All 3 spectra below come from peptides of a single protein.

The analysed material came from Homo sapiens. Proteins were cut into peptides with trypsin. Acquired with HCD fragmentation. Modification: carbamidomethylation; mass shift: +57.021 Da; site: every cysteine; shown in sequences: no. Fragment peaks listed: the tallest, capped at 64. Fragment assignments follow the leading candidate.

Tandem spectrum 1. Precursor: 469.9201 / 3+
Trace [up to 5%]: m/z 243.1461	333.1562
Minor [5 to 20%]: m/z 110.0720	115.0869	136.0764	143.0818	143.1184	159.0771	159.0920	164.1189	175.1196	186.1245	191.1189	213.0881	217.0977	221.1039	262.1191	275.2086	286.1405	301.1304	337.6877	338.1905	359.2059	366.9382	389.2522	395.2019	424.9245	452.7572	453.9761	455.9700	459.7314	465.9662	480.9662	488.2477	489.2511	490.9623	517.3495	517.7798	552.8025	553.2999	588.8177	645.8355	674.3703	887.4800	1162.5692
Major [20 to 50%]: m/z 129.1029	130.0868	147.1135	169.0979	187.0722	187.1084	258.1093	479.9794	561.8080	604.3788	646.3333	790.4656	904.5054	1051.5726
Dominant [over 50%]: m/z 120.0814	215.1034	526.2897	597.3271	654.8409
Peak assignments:
- AA-CO internal, 115.0869
- imm(F), 120.0814
- y1-H2O, 129.1029
- y1-NH3, 130.0868
- AA internal, 143.0818
- y1, 147.1135
- DA-CO internal, 159.0771
- imm(W), 159.0920
- DA internal, 187.0722
- a2, 187.1084
- b2, 215.1034
- KN internal, 243.1461
- DAA internal, 258.1093
- FN internal, 262.1191
- y2, 275.2086
- b3, 286.1405
- NW internal, 301.1304
- AFN internal, 333.1562
- y3, 389.2522
- y7++, 452.7572
- y4, 517.3495
- y8-NH3++, 517.7798
- y8++, 526.2897
- y9-H2O++, 552.8025
- y9-NH3++, 553.2999
- y9++, 561.8080
- y10-NH3++, 588.8177
- y10++, 597.3271
- y5, 604.3788
- y11-H2O++, 645.8355
- y11-NH3++, 646.3333
- y11++, 654.8409
- y6, 790.4656
- y7-NH3, 887.4800
- y7, 904.5054
- y8, 1051.5726
Likeliest peptide: VDAAFNWSKNKK (99%)

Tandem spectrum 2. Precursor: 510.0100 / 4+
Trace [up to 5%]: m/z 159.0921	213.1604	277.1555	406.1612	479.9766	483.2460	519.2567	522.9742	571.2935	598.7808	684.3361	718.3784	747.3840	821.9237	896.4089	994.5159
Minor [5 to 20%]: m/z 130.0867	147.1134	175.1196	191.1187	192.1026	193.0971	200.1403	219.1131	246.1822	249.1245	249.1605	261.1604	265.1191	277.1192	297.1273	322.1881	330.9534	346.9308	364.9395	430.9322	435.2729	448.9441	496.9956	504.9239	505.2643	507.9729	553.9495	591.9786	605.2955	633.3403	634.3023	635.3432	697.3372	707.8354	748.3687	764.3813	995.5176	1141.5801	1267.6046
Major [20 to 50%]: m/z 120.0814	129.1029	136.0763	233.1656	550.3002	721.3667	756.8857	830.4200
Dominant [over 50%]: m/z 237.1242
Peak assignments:
- imm(F), 120.0814
- y1-H2O, 129.1029
- y1-NH3, 130.0867
- imm(Y), 136.0763
- y1, 147.1134
- imm(W), 159.0921
- FA-CO internal, 191.1187
- FA internal, 219.1131
- IF-CO internal, 233.1656
- a2, 237.1242
- y2, 246.1822
- YI-CO internal, 249.1605
- IF internal, 261.1604
- b2, 265.1191
- YI internal, 277.1555
- y12+++, 504.9239
- y13+++, 553.9495
- y8++, 571.2935
- y9++, 635.3432
- y11++, 721.3667
- y12-NH3++, 748.3687
- y12++, 756.8857
- y13++, 830.4200
- y7, 994.5159
- y7 13C, 995.5176
- y8, 1141.5801
Likeliest peptide: TYIFAGDKFWRYNEVK (90%)

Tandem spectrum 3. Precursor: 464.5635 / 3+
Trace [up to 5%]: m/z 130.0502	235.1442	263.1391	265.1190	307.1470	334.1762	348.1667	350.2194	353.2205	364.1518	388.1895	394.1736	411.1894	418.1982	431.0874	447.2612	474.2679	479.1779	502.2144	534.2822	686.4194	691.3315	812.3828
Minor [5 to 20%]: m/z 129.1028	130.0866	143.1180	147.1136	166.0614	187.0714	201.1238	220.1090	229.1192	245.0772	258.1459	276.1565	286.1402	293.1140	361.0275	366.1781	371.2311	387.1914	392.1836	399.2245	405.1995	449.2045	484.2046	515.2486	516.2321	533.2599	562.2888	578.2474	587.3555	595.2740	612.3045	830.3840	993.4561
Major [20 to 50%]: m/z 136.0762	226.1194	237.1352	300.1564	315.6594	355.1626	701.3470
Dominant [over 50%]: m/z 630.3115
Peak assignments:
- y1-H2O, 129.1028
- y1-NH3, 130.0866
- imm(Y), 136.0762
- y1, 147.1136
- DA internal, 187.0714
- a2, 201.1238
- PQ internal, 226.1194
- b2, 229.1192
- VY-CO internal, 235.1442
- y2-H2O, 258.1459
- VY internal, 263.1391
- YE-CO internal, 265.1190
- y2, 276.1565
- DAV internal, 286.1402
- YE internal, 293.1140
- b3, 300.1564
- y5-NH3++, 307.1470
- y5++, 315.6594
- AVY internal, 334.1762
- PQE internal, 355.1626
- YEA internal, 364.1518
- a4, 371.2311
- y3-H2O, 387.1914
- VYE internal, 392.1836
- b4, 399.2245
- y3, 405.1995
- DAVY internal, 449.2045
- PQEE internal, 484.2046
- y4-H2O, 515.2486
- y4-NH3, 516.2321
- y4, 533.2599
- b5, 562.2888
- y5-H2O, 612.3045
- y5, 630.3115
- b6, 691.3315
- y6, 701.3470
- y7-H2O, 812.3828
- y7, 830.3840
- y8, 993.4561
Likeliest peptide: IDAVYEAPQEEK (99%)

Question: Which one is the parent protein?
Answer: 72 kDa type IV collagenase (MMP2, P08253).

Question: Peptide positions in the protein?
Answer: IDAVYEAPQEEK (520-531), VDAAFNWSKNKK (568-579), TYIFAGDKFWRYNEVK (580-595).

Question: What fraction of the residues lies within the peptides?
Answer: Coverage by residue: 40 of 660 (6%).